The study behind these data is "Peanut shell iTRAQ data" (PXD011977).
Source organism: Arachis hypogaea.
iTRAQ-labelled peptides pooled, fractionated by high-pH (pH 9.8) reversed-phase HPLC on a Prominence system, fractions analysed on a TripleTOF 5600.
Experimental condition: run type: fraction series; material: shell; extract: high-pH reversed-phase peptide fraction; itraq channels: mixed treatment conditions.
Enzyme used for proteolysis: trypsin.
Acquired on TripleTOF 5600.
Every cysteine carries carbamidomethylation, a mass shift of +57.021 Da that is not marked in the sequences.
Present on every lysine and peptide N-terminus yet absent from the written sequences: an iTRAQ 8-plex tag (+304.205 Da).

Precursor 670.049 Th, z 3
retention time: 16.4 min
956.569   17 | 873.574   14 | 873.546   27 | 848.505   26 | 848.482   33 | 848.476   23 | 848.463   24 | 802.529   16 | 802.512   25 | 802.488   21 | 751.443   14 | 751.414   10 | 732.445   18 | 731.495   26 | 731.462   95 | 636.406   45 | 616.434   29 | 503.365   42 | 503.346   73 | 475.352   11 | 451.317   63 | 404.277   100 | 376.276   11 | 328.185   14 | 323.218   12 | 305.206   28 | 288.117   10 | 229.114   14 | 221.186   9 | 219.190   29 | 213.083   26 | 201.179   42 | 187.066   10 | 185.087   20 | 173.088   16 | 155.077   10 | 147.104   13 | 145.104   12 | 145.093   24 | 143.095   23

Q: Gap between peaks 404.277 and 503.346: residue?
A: The step is 99.069; valine (V) has residue mass 99.068 and matches it.

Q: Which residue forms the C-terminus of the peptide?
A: Lysine, K.

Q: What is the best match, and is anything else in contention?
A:
* VVIDAATADPDGQK: 99%

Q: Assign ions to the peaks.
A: 288.117 = int TAD, 328.185 = int VID, 404.277 = b(1), 451.317 = y(1), 475.352 = a(2), 503.346 = b(2), 616.434 = b(3), 636.406 = y(3), 731.462 = b(4), 751.414 = y(4), 802.488 = b(5), 848.476 = y(5), 873.546 = b(6), 956.569 = b(7)-H2O

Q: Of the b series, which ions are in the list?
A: b1, b2, b3, b4, b5 and b6.

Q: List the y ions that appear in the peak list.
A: y1, y3, y4 and y5.